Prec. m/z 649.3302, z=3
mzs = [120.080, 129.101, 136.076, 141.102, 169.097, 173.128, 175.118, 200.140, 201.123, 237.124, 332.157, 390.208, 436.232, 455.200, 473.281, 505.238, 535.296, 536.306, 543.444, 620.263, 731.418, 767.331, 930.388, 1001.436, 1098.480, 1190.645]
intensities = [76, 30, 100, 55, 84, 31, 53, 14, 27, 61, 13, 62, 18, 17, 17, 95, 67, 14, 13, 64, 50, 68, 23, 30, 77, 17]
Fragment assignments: 175.118 y1 +R, 390.208 y3 +SQ, 505.238 y4 +D, 620.263 y5 +N(deam), 767.331 y6 +F, 930.388 y7 +Y, 1001.436 y8 +A, 1098.480 y9 +P, 436.232 b4, 535.296 b5 +V, 473.281 b9(2+), 731.418 b7-H2O, 141.102 int(PA-CO), 169.097 int(PA), 173.128 int(TV-CO), 201.123 int(TV), 332.157 int(PAY), 120.080 imm. F, 136.076 imm. Y
Sequence: VHQAVITVPAYFN(deam)DSQR (very strong, 99%)
Mods: deamidation on N13
Formula: C87H132N24O27
Theoretical neutral mass: 1944.9694 Da
Error: -0.3 ppm
Share of listed intensity explained: 86%
Cleavages seen: 10 of 16
Source protein: Heat shock protein 70 (PF3D7_1134000, Q8II24)
Taxon: Plasmodium falciparum
Stretches of unproven order: V1-A4, I6-V8, S15-Q16

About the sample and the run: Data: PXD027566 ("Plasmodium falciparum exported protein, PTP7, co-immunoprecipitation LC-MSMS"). This one is from Plasmodium falciparum 3D7. The study characterises PTP7 (PF3D7_0301700), an exported Plasmodium falciparum protein at the Maurer's clefts involved in trafficking the virulence protein EMP1 to the red blood cell surface. GFP-tagged PTP7 was immunoprecipitated from infected red blood cell lysates with GFP-Trap and co-purifying proteins were identified by LC-MS/MS. Sample details: material: infected red blood cells, mid-trophozoite stage; genotype: PTP7-GFP endogenous tag; treatment: GFP-Trap pull-down of PTP7-GFP; time: mid-trophozoite stage; medium: RPMI 1640 with human serum and AlbuMAX II, human red blood cells; extract: co-immunoprecipitation eluate (GFP-Trap). Protease: trypsin. Spectra were acquired on Q Exactive HF.